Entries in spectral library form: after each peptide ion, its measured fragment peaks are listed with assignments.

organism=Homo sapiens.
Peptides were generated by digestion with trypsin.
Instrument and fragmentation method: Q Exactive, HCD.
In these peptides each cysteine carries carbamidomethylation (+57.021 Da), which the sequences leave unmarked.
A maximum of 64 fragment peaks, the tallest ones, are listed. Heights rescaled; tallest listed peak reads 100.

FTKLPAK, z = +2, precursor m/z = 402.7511
110.071/16;112.087/3
115.086/3;116.070/3
120.081/100 <immonium F>;123.116/1
127.086/2;129.089/1
129.102/48 <y1-H2O>;129.115/1
130.086/20 <y1-NH3>;136.075/7
141.102/7 <PA-CO internal>;147.112/29 <y1>
147.127/1;158.092/4
169.097/6 <PA internal>;173.128/2
175.119/13;176.106/18
183.113/1;183.149/2 <LP-CO internal>
186.090/2;186.123/1
187.108/2;197.165/2
200.138/3 <y2-H2O>;201.123/3 <y2-NH3>
202.107/5;204.134/3
211.144/2 <LP internal>;212.140/2 <TK-H2O internal>
218.150/10 <y2>;221.128/13 <a2>
224.176/1;225.834/4
230.149/4 <TK internal>;235.606/1
239.175/2;249.124/6 <b2>
270.182/2 <y5-NH3++>;288.204/2
297.193/3 <y3-H2O>;315.202/33 <y3>
329.218/5 <y6++>;343.234/2 <TKL internal>
371.238/1;377.218/2 <b3>
385.222/2;392.663/2
393.159/1;393.746/5 <precursor-H2O++>
394.742/2;397.220/1
410.278/2 <y4-H2O>;428.286/9 <y4>
472.295/2 <b4-H2O>;490.302/4 <b4>
539.778/1;556.380/12 <y5>
563.313/3;657.429/8 <y6>
658.412/6;659.406/1
Assignment confidence: 0.99

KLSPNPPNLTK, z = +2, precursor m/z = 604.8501
110.071/42;115.086/7
120.080/13;127.087/7
129.102/100 <y1-H2O>;130.086/18 <y1-NH3>
136.076/9;141.103/8
147.113/28 <y1>;157.097/8
167.081/15;171.112/11
173.128/9;175.119/33
183.113/8;184.109/9
185.092/7;186.123/37
187.145/6;195.077/6
197.165/7;201.124/8
202.083/7;212.102/46
214.118/16;215.140/8
224.176/7 <b2-H2O>;225.821/10
242.187/9 <b2>;244.165/9
248.161/11 <y2>;254.078/8
258.145/7;309.155/16 <PNP internal>
311.099/7;312.179/9
325.190/7;327.204/7
329.218/12 <b3>;394.246/10
422.237/10 <PPNL internal>;472.278/11
504.794/31;523.291/7 <b5-NH3>
540.314/11 <b5>;541.332/15
569.318/15;572.342/13 <y5>
573.316/9;595.829/9
596.297/14;596.785/13
651.384/8 <y6-H2O>;669.391/52 <y6>
720.389/8;739.423/22
783.436/8 <y7>;797.486/22
810.452/16;853.437/7
880.487/19 <y8>;967.516/18 <y9>
996.464/16;1080.605/8 <y10>
Assignment confidence: 0.99